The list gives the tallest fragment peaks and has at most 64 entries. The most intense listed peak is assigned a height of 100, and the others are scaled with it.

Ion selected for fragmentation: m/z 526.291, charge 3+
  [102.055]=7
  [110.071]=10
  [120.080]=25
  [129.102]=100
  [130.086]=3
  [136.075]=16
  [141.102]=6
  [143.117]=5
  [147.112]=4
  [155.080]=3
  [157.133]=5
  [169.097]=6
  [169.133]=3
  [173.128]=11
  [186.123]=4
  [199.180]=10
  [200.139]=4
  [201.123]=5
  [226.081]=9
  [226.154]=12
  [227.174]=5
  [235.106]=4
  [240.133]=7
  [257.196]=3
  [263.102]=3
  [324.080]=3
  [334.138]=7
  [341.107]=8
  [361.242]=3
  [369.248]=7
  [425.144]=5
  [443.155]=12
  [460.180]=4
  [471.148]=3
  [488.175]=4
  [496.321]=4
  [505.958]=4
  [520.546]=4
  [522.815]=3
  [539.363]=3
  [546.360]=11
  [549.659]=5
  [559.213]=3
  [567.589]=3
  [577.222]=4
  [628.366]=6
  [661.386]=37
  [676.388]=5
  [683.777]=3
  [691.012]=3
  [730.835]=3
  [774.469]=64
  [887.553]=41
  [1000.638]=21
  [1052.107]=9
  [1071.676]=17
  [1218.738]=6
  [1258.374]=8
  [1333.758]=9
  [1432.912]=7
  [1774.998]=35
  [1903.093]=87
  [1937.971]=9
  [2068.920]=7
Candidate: ENDFALIIDGKTLK
Reliability: 99%
Mods: none | Calculated mass: 1575.8508 Da | Cleavages seen: 10 of 13 | Protein's organism: Bos taurus | Residues whose order the peaks leave open: E1-N2, G10-K11, T12-L13
Explained peaks: 102.055: a1+ | 120.080: imm F | 129.102: y1-H2O+ | 130.086: y1-NH3+ | 147.112: y1+ | 226.081: b2-H2O+ | 334.138: int(DFA) | 341.107: b3-H2O+ | 361.242: y3+ | 488.175: b4-H2O+ | 546.360: y5+ | 559.213: b5-H2O+ | 577.222: b5+ | 661.386: y6+ | 774.469: y7+ | 887.553: y8+ | 1000.638: y9+ | 1071.676: y10+ | 1218.738: y11+ | 1333.758: y12+

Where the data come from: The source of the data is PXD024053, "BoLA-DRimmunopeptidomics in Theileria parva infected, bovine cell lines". The material is from Bos taurus. No enzymatic digestion preceded the measurement of these peptides.